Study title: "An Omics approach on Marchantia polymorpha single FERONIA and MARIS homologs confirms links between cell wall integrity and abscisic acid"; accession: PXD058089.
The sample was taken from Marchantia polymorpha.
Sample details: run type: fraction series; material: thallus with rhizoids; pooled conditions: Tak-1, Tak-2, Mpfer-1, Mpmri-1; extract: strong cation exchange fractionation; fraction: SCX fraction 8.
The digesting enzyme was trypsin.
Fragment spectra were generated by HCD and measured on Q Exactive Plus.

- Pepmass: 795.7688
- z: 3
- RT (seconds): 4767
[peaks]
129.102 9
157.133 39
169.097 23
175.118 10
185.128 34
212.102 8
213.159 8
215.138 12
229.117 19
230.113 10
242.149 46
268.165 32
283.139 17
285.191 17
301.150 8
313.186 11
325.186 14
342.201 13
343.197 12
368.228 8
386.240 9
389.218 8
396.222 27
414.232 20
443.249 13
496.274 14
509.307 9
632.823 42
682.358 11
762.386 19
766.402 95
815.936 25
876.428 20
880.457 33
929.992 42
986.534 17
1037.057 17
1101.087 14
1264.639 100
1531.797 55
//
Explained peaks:
  175.118 y1
  762.386 y6
  876.428 y7
  1264.639 y10
  632.823 y10++
  682.358 y11++
  1531.797 y13
  766.402 y13++
  815.936 y14++
  880.457 y15++
  929.992 y16++
  986.534 y17++
  1037.057 y18++
  1101.087 y20++
  185.128 b2
  242.149 b3
  313.186 b4
  414.232 b5
  396.222 b5-H2O
  509.307 b6-H2O
  157.133 a2
  285.191 a4
  386.240 a5
  169.097 int. PA
  212.102 int. NP
  213.159 int. LV
  215.138 int. TL
  229.117 int. VE
  230.113 int. GAT
  268.165 int. VPA
  301.150 int. AGAT
  342.201 int. LVE
  343.197 int. GATL
  389.218 int. PYK
  443.249 int. TLVE
Likeliest peptide: IAGATLVEVPAVPYKNPNNYVR
Confidence: 99%
PTMs: none
Elemental formula: C109H173N29O31
Monoisotopic mass: 2384.2852 Da
Share of listed intensity explained: 93%
Bonds covered: 13 of 21
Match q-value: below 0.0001
Precursor neutral mass: 2384.285 Da